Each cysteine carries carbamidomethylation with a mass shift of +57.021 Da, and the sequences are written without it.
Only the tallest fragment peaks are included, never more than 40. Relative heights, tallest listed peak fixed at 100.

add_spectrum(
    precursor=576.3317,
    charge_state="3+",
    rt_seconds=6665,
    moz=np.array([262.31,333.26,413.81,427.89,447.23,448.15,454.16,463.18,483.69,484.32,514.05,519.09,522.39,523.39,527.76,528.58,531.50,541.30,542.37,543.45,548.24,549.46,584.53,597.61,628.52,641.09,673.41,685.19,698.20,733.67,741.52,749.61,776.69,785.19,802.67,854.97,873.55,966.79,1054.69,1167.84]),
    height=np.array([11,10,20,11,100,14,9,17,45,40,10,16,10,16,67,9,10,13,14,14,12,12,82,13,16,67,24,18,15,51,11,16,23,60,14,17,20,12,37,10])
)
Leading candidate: SAAELRLLAELLNASR [0.99]
Chemical formula: C74H131N23O24; Explained intensity: 71%
Fragment ions: y2 +SR (262.31), y3 +A (333.26), y4 +N (447.23), y6 +LL (673.41), y7 +E (802.67), y8 +A (873.55), y12++ (685.19), y13++ +E (749.61), y14++ +A (785.19), b7 (741.52), b8++ +L (427.89), b9++ +A (463.18), b10 +E (1054.69), b10++ (527.76), b11 +L (1167.84), b11++ (584.53), b12++ +L (641.09), b13++ +N (698.20), b14++ +A (733.67), y5-H2O (542.37), b10-H2O++ (519.09), b6 or y11++ (628.52), y4 13C (448.15)

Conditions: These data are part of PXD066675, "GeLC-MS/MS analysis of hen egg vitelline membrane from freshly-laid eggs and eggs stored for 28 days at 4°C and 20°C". Sample: Gallus gallus. Peptides were generated by digestion with trypsin. The mass spectrometer was LTQ Orbitrap Velos. MS2 resolution: low (0.5 m/z tolerance).